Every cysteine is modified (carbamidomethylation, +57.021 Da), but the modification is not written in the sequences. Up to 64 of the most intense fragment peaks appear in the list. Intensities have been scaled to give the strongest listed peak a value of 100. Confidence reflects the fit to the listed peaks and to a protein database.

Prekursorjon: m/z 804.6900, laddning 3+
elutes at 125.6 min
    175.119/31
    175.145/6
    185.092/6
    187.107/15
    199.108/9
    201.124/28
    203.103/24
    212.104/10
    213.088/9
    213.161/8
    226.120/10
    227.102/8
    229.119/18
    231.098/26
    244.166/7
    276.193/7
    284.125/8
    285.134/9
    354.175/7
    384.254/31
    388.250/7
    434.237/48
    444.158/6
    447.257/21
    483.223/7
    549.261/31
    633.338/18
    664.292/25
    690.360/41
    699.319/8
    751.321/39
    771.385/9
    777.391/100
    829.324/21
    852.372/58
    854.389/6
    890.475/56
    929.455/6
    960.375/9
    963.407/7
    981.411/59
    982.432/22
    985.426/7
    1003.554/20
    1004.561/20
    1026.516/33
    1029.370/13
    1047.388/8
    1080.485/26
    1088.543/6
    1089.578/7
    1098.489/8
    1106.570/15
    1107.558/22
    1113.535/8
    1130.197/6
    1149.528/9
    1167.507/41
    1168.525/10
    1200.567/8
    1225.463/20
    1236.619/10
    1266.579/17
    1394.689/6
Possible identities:
  TEEDPEGAMSVVSVETSDDGTTR (confidence 0.90)
Theoretical neutral mass: 2411.0282 Da; Mass error: +8.3 ppm; Neutral mass: 2411.048 Da
Assigned peaks: y9 981.411; y8 852.372; y4 434.237; y11 1167.507; y7 751.321; y5 549.261; y1 175.119; internal-VE-CO 201.124; b2 231.098; y10 1080.485; y6 664.292; a2 203.103; b8 829.324; internal-VE 229.119; y12 1266.579; internal-SV 187.107; b10-H2O 1029.370; internal-PE-CO 199.108; b2-H2O 213.088; b9 960.375; b10 1047.388; internal-PE 227.102; internal-PEG 284.125; y9-H2O 963.407

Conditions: Sample species: Homo sapiens. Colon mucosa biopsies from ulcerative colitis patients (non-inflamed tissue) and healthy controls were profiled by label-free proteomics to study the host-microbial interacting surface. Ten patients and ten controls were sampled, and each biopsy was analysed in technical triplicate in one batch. The method of fragmentation was HCD.